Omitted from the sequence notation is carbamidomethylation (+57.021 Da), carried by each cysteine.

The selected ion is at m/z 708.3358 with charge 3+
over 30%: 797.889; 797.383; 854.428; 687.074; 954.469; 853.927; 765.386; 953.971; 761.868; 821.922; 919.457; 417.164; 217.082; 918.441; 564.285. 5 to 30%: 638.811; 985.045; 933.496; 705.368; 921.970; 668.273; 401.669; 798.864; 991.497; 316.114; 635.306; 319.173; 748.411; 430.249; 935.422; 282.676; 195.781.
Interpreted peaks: y14++ isotope 797.889 | y14++ 797.383 | y15++ isotope 854.428 | y17++ isotope 954.469 | y15++ 853.927 | y14-CH4SO++ 765.386 | y17++ 953.971 | y13++ 761.868 | y15-CH4SO++ 821.922 | b4+ 417.164 | b2+ 217.082 | y16++ 918.441 | y11++ 638.811 | y17-CH4SO++ 921.970 | DAE internal 316.114 | y3+ 319.173
Top hit: TDAELAM(+15.99)VTEELDRVN(+0.98)GSR
Assignment confidence: probable
Runners-up: n/a
Modified residues: oxidation on M7 and deamidation on N16; Matched intensity: 65%; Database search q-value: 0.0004; From protein: Chromosome partition protein Smc (smc1, A0A0D8FW87); Residues: 310-328; Precursor neutral mass: 2121.986 Da

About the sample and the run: The biological source of the sample is Ferrimicrobium acidiphilum DSM 19497. Experimental condition: strain: DSM 19497; material: cells. Protease used: trypsin. Instrument: Orbitrap Fusion, HCD.